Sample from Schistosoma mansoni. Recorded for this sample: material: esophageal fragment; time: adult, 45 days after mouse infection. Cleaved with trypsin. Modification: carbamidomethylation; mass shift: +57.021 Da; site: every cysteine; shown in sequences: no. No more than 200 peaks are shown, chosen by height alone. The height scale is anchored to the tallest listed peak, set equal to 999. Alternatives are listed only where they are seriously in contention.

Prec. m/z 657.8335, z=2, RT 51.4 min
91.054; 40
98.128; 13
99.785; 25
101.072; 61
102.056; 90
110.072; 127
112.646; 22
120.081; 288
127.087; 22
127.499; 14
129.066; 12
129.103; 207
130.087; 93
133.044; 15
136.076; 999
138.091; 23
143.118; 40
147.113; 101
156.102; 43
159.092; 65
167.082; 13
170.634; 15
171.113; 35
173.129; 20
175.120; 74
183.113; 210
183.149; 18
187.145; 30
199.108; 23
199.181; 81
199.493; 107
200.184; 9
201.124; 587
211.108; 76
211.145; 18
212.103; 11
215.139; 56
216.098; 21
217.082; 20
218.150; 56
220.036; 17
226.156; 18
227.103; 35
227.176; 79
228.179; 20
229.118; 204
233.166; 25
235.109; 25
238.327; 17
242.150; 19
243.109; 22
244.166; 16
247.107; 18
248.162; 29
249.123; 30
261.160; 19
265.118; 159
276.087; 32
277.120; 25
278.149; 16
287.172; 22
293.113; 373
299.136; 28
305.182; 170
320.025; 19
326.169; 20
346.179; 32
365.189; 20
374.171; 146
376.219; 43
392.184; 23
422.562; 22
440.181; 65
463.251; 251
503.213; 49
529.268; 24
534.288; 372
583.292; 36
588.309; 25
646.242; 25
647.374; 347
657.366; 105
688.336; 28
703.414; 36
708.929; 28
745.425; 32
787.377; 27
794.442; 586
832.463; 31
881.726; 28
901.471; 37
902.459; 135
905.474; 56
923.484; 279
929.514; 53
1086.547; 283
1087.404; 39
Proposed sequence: EVYEFLASASAK, probability 0.99
Molecular formula: C60H91N13O20; Theoretical neutral mass: 1313.6503 Da; Precursor mass error: +1.6 ppm; Share of listed intensity explained: 71%; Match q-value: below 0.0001; Protein match: Aconitate hydratase, mitochondrial (A0A3Q0KGR3)
Peak labels:
ion	m/z
a1	102.056
immonium F	120.081
y1-H2O	129.103
y1-NH3	130.087
immonium Y	136.076
y1	147.113
a2	201.124
b2-H2O	211.108
y2	218.150
b2	229.118
internal FL-CO	233.166
internal EF-CO	249.123
internal FL	261.160
internal YE-CO	265.118
internal EF	277.120
y3-H2O	287.172
internal YE	293.113
y3	305.182
b3-H2O	374.171
y4	376.219
b3	392.184
internal YEF	440.181
y5	463.251
b4-H2O	503.213
y6	534.288
y7	647.374
y8	794.442
y9-H2O	905.474
y9	923.484
y10	1086.547